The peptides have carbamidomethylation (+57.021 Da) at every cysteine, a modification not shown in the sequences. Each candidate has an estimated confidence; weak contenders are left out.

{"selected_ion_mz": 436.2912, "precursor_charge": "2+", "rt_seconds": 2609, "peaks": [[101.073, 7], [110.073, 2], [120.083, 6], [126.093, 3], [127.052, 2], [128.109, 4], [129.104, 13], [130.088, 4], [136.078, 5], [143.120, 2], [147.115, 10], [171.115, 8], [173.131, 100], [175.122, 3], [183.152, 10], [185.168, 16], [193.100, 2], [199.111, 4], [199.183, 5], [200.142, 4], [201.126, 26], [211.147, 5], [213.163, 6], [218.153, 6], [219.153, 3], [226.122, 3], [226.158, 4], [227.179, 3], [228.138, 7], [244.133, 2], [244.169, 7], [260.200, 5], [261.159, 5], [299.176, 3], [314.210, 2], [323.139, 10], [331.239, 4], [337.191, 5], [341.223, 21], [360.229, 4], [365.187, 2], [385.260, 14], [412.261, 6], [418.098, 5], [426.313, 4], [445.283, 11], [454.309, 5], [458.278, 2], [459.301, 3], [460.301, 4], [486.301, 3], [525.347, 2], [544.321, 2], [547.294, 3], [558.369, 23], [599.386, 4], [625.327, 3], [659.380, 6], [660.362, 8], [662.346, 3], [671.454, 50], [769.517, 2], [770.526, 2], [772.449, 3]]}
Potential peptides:
* TVIINIAK (99%)
Explained intensity: 64%; Backbone bonds with an ion: 7 of 7; Order not shown by the fragments: none
Annotation: {"y1": 147.12, "y2": 218.15, "y3": 331.24, "y4": 445.28, "y5": 558.37, "y6": 671.45, "y7": 770.53, "b2": 201.13, "b3": 314.21, "y1-H2O": 129.10, "y1-NH3": 130.09, "y2-H2O": 200.14, "a2": 173.13, "int VI-CO": 185.17, "int II-CO": 199.18, "int VI": 213.16, "int II": 227.18, "int IN": 228.14, "int NIA": 299.18, "int IIN": 341.22, "int INIA": 412.26, "int IINI": 454.31}

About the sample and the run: The sample: material: bacterial cells; medium: meat simulation medium; time: exponential growth phase. enzyme=trypsin. How were the spectra acquired? On Q Exactive HF-X, using HCD.